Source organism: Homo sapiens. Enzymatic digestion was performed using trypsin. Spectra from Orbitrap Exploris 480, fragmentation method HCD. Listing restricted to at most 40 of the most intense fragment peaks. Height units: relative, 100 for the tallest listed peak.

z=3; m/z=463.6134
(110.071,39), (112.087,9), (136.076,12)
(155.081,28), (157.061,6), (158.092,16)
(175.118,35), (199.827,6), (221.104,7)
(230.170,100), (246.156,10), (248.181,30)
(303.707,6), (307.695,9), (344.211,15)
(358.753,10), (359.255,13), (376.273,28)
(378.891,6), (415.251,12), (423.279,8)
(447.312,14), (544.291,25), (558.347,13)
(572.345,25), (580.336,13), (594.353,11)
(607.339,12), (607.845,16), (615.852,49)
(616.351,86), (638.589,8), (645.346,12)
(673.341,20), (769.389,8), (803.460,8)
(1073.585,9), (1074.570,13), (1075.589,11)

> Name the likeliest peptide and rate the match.
[TMT6plex]-NAEELK[TMT6plex]AR
Certainty: secure, 99%

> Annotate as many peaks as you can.
112.087 -> R-NH3 immonium; 158.092 -> y1-NH3; 175.118 -> y1; 230.170 -> cleaved tag; 246.156 -> y2; 344.211 -> b1; 358.753 -> y4²⁺; 415.251 -> b2; 423.279 -> y5²⁺; 544.291 -> b3; 572.345 -> b6²⁺; 673.341 -> b4; 769.389 -> b5-NH3

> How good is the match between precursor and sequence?
We calculate m/z 463.6136, so the error is -0.4 ppm.

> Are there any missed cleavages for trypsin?
The count is 1, after K6.